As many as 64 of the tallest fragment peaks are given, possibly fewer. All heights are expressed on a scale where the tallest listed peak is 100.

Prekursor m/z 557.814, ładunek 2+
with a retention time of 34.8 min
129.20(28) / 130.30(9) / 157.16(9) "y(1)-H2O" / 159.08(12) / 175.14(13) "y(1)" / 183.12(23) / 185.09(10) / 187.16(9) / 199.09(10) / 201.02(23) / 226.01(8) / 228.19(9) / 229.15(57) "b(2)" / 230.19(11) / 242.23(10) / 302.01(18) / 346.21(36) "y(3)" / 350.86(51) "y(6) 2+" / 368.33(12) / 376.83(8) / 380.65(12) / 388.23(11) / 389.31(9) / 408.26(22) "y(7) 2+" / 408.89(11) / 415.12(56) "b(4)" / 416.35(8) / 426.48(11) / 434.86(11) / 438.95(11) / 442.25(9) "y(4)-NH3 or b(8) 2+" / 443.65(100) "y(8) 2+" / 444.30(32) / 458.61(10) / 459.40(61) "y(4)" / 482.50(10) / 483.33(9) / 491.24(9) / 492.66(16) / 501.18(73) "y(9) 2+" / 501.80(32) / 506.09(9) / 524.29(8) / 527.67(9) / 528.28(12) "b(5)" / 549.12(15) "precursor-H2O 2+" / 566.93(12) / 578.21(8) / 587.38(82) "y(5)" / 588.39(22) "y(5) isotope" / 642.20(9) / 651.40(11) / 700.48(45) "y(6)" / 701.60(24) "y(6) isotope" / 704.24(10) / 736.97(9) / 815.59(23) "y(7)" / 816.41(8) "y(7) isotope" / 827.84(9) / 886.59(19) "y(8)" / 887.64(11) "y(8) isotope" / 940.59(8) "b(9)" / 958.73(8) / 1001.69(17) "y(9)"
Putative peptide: LDADLKLNGR [near certain, 99%]
Modified residues: none; Molecular formula: C47H83N15O16; Theoretical neutral mass: 1113.6142 Da; Bond coverage: 8 of 9; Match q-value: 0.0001; Source protein: Small ribosomal subunit protein uS2 (rpsB, A9W4G3); Residues: 327-336; Measured neutral mass: 1113.613 Da

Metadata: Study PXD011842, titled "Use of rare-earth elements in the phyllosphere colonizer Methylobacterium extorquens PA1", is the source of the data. The sample comes from Methylorubrum extorquens PA1. Experimental condition: strain: PA1; material: bacterial cells. The proteins underwent trypsin digestion. The peptide ions were fragmented by HCD; the mass spectrometer was Orbitrap Fusion. Fragments were measured at unit resolution, so match them within 0.5 m/z.